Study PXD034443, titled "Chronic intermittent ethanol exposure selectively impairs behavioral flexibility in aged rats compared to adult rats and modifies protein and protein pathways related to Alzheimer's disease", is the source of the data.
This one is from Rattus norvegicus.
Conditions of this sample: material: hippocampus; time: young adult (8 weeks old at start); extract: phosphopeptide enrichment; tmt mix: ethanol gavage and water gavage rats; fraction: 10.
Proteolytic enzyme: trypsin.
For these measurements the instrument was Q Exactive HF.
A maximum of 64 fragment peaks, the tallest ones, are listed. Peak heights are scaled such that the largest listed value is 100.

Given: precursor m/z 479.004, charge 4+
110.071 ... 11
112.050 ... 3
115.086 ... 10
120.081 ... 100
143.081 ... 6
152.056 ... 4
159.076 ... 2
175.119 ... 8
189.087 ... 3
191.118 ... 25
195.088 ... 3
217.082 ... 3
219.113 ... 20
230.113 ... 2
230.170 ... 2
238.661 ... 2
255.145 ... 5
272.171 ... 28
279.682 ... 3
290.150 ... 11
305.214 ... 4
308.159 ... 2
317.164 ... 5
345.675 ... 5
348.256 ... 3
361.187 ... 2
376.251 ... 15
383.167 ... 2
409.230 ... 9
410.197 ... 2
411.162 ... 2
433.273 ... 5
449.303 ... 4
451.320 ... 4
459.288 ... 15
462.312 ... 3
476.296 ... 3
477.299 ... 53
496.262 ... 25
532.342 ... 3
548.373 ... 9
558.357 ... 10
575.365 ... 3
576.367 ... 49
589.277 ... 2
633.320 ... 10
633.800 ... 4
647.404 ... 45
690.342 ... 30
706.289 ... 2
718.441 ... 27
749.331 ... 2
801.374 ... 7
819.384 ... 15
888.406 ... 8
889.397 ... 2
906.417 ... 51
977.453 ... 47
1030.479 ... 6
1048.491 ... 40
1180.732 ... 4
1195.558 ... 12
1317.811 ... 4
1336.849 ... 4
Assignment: [TMTpro]-ATVAAFAASEGHSHPR
Estimated confidence: 0.99
Could also be: none
Modifications: a TMTpro tag on the N-terminus | Molecular formula: C77[13C]7H130N24[15N]2O25 | Theoretical neutral mass: 1911.9876 Da | Backbone bonds with an ion: 15 of 15 | Measured neutral mass: 1911.987 Da
Peak identities:
m/z 175.119: y1
m/z 272.171: y2
m/z 409.230: y3
m/z 496.262: y4
m/z 633.320: y5
m/z 317.164: y5²⁺
m/z 690.342: y6
m/z 345.675: y6²⁺
m/z 819.384: y7
m/z 410.197: y7²⁺
m/z 906.417: y8
m/z 977.453: y9
m/z 1048.491: y10
m/z 1195.558: y11
m/z 633.800: y12²⁺
m/z 376.251: b1
m/z 477.299: b2
m/z 576.367: b3
m/z 647.404: b4
m/z 718.441: b5
m/z 255.145: y2-NH3
m/z 308.159: y5-H2O²⁺
m/z 801.374: y7-H2O
m/z 888.406: y8-H2O
m/z 889.397: y8-NH3
m/z 1030.479: y10-H2O
m/z 589.277: y11-H2O²⁺
m/z 459.288: b2-H2O
m/z 558.357: b3-H2O
m/z 348.256: a1
m/z 449.303: a2
m/z 548.373: a3
m/z 115.086: int. AA-CO
m/z 143.081: int. AA
m/z 159.076: int. AS
m/z 189.087: int. SE-CO
m/z 191.118: int. AF-CO
m/z 195.088: int. GH
m/z 217.082: int. SE
m/z 219.113: int. AF
m/z 230.113: int. AAS
m/z 290.150: int. AAF
m/z 361.187: int. AAFA
m/z 411.162: int. SEGH
m/z 110.071: H immonium
m/z 120.081: F immonium
m/z 305.214: intact tag